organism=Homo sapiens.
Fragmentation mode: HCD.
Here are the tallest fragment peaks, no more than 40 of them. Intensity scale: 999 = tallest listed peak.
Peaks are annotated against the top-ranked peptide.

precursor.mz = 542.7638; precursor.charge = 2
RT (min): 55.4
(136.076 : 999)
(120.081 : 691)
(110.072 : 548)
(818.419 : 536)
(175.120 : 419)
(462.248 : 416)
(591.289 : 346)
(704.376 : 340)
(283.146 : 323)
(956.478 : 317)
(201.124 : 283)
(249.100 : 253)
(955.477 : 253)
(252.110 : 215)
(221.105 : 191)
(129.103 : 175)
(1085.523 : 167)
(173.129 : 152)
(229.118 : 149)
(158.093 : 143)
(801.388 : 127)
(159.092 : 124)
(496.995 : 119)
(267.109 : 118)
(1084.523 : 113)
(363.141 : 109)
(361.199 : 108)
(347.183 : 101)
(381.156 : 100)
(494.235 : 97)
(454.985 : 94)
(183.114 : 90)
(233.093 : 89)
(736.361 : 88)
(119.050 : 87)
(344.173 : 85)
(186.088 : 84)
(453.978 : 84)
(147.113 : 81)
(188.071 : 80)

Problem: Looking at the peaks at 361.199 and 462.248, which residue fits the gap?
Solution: The separation is 101.049, consistent with threonine (T) at residue mass 101.048.

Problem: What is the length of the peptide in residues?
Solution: The peptide is 8 residues long.

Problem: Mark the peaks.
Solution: 175.120: y1 +R | 361.199: y2 +W | 462.248: y3 +T | 591.289: y4 +E | 704.376: y5 +L | 818.419: y6 +N | 955.477: y7 +H | 267.109: b2 +EH | 381.156: b3 +N | 494.235: b4 +L | 158.093: y1-NH3 | 344.173: y2-NH3 | 801.388: y6-NH3 | 249.100: b2-H2O | 363.141: b3-H2O | 1084.523: precursor | 252.110: internal-HN | 110.072: H immonium | 159.092: W immonium

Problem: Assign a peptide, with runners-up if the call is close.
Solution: {"EHNLETWR": "confident"}

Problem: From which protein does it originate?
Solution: Guanine nucleotide-binding protein-like 1 (GNL1, P36915), residues 172 to 179.

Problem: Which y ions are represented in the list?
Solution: y1, y2, y3, y4, y5, y6 and y7.